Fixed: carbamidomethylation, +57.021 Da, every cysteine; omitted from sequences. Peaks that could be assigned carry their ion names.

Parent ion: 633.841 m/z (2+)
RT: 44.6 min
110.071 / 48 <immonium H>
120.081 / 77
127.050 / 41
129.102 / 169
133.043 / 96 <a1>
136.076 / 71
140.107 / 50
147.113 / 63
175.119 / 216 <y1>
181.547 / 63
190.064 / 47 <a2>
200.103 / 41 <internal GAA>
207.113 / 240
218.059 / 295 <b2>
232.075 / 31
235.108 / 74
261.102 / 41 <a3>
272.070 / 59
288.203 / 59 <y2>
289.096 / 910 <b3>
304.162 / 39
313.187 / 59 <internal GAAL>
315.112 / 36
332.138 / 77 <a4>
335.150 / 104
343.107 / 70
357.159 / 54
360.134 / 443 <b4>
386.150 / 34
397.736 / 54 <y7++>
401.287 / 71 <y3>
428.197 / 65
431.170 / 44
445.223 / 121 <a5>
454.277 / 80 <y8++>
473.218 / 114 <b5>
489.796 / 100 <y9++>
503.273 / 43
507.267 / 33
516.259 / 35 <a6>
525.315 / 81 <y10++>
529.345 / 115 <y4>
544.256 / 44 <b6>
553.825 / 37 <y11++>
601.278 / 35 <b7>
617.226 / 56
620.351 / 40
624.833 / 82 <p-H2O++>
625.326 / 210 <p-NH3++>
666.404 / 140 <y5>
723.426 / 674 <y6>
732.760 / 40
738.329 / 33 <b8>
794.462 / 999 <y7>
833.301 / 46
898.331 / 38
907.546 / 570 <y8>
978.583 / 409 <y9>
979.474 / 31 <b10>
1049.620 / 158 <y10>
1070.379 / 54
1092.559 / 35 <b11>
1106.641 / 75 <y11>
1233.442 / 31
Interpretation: CGAALAGHQLIR (99%)
Modified residues: only the fixed ones | Chemical formula: C53H91N19O15S | Calculated mass: 1265.6663 Da | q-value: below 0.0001 | Source protein: DNA-dependent protein kinase catalytic subunit (PRKDC, P78527) | Precursor neutral mass: 1265.667 Da | Residues the ladder does not order: none

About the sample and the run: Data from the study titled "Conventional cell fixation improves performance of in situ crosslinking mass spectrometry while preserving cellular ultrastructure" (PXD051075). Organisms in this study: Escherichia coli and Homo sapiens. Sample details: strain: A549; material: cells; treatment: no fixation; dose: 1 mM labeling reagent; time: 30 min labeling; medium: Ham's F-12K with 10% FBS. Protein cleavage by trypsin. Measured on Orbitrap Eclipse (HCD).